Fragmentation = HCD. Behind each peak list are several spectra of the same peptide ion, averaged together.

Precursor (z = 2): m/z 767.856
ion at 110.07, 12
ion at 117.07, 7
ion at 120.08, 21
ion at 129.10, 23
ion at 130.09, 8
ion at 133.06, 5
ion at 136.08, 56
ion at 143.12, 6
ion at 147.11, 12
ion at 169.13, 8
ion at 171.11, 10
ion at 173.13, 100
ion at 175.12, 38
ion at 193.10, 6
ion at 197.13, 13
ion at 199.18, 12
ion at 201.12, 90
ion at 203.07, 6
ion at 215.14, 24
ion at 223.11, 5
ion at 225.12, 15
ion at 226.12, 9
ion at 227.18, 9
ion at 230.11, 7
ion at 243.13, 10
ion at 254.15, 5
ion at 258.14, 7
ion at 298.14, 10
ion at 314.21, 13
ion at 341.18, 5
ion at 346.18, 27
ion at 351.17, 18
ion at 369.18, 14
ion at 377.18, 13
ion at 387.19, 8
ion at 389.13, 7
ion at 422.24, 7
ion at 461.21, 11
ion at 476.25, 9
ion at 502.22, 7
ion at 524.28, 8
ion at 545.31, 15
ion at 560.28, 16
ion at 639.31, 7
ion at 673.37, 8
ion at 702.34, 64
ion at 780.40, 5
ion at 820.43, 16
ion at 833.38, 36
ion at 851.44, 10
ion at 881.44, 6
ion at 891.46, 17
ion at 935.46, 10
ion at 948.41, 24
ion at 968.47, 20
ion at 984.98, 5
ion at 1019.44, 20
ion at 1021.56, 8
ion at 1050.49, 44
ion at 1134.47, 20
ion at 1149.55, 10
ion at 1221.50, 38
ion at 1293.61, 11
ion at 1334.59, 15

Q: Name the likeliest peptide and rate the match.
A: SILSDADMPEVSDR
Chance of being right: 0.99
Alternatives: nothing close

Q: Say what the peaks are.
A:
175.12,y1
377.18,y3
476.25,y4
948.41,y8
1134.47,y10
1221.50,y11
1334.59,y12
201.12,b2
314.21,b3
173.13,a2
199.18,IL-CO internal
203.07,SD internal
227.18,IL internal
387.19,LSDA internal
389.13,SDAD internal